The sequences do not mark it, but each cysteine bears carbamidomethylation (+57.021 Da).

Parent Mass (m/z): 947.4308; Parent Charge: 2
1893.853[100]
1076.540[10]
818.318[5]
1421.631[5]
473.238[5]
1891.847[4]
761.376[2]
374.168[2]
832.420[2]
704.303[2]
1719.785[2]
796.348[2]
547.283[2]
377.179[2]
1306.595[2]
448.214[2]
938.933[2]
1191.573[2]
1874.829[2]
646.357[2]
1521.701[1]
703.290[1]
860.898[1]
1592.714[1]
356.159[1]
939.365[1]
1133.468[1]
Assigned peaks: y3 +SDR (377.179); y4 +A (448.214); y5 +V (547.283); y6 +V (646.357); y7 +D (761.376); y8 +A (832.420); y10 +PF (1076.540); y11 +D (1191.573); y12 +D (1306.595); y13 +D (1421.631); y17 (1719.785); b5 (374.168); b6 +V (473.238); b8 +DD (703.290); b9 +D (818.318); b12 +PFA (1133.468); b5-H2O (356.159); precursor (1893.853)
Possible peptides:
- SSGAAVDDDPFADVVASDR, confident
Modified residues: none
Calculated monoisotopic mass: 1892.8388 Da
Mass error: +4.3 ppm
Explained intensity: 90%
Order not fixed by the main ion series: G3-A5, P10-F11, S17-R19

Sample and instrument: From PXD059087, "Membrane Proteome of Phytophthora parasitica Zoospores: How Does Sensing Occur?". The biological source of the sample is Phytophthora nicotianae. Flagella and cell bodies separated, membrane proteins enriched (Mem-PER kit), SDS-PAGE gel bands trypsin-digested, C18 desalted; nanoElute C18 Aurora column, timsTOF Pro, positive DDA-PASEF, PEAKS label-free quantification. Conditions of this sample: material: zoospore flagella membrane fraction; time: zoospore stage; medium: V8 liquid medium, then 2% water agar for 7 days, zoospores released in water; extract: membrane-enriched (Mem-PER), SDS-PAGE gel band in-gel tryptic digest. The proteins were cleaved with trypsin. Data were collected on timsTOF Pro.